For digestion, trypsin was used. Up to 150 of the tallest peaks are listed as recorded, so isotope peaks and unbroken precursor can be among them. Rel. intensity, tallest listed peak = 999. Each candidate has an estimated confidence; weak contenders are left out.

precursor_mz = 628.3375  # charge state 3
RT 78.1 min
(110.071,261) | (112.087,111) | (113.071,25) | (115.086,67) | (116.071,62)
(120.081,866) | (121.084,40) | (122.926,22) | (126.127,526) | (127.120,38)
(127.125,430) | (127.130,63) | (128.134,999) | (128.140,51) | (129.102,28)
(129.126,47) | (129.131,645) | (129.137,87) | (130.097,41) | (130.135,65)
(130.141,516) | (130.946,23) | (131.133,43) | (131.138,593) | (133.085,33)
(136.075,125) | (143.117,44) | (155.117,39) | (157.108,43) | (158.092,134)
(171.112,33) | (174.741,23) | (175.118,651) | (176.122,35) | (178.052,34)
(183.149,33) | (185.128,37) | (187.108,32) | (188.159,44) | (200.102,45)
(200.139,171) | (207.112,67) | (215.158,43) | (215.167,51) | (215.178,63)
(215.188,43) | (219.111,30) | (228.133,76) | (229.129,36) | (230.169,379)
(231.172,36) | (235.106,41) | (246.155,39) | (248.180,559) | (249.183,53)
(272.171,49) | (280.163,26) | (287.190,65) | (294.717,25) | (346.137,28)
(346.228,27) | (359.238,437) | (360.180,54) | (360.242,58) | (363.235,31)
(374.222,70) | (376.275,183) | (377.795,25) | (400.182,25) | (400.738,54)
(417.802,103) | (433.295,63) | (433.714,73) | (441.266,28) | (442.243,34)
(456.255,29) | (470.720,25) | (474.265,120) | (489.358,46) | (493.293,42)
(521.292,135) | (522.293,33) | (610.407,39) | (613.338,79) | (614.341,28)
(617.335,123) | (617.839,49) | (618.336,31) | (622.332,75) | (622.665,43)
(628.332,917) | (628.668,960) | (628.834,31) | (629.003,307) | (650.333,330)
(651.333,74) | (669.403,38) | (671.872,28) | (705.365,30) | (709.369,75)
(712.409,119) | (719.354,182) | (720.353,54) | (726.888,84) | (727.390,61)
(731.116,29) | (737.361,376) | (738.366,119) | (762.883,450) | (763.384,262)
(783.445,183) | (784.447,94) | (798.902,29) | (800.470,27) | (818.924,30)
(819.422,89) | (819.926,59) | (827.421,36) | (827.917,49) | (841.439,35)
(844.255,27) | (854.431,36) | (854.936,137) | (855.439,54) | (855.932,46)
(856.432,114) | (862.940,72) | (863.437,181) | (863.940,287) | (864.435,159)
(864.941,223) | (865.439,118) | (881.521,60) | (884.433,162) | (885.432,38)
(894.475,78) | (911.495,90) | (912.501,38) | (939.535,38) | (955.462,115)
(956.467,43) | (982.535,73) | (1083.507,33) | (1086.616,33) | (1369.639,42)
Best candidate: [TMT6plex]-GSFESFAQAVRDIAR
Conf.: firm
Mass error: +0.4 ppm | Intensity explained: 75% | Observed mass: 1881.991 Da | Stretches of unproven order: A9-R11
Fragment assignments:
ion	m/z
R-NH3 immonium	112.09
F immonium	120.08
F immonium M+1	121.08
tag reporter	126.13
tag reporter	127.12
tag reporter	127.13
tag reporter	127.13
tag reporter	128.13
tag reporter	128.14
tag reporter	129.13
tag reporter	129.13
tag reporter	129.14
tag reporter	130.14
tag reporter	130.14
tag reporter	131.13
tag reporter	131.14
int AV-CO	143.12
y1-H2O	157.11
y1-NH3	158.09
int AV	171.11
y1	175.12
y1 M+1	176.12
int IA	185.13
int AQ	200.10
int SF-CO	207.11
int FA	219.11
y2-NH3	229.13
intact tag	230.17
intact tag M+1	231.17
int SF	235.11
y2	246.16
b1	287.19
a2	346.23
y3	359.24
y3 M+1	360.24
b2	374.22
y7 2+	400.74
y4-H2O	456.26
y4	474.27
a3	493.29
b3	521.29
b3 M+1	522.29
y5-NH3	613.34
y5-NH3 M+1	614.34
y11 2+	617.34
y11 2+ M+1	617.84
y11 2+ M+2	618.34
precursor-H2O 3+	622.33
precursor-H2O 3+ M+1	622.67
precursor 3+	628.33
precursor 3+ M+1	628.67
precursor 3+ M+2	629.00
b4	650.33
b4 M+1	651.33
b11 2+	705.37
a5	709.37
y6-NH3	712.41
b5-H2O	719.35
b5-H2O M+1	720.35
b5	737.36
b5 M+1	738.37
b12 2+	762.88
b12 2+ M+1	763.38
y7-NH3	783.45
y7-NH3 M+1	784.45
y14 2+	798.90
y7	800.47
b13 2+	819.42
b13 2+ M+1	819.93
b14 2+	854.94
b14 2+ M+1	855.44
a6	856.43
b6	884.43
b6 M+1	885.43
y8-NH3	911.50
y8-NH3 M+1	912.50
b7	955.46
b7 M+1	956.47
y9-NH3	982.54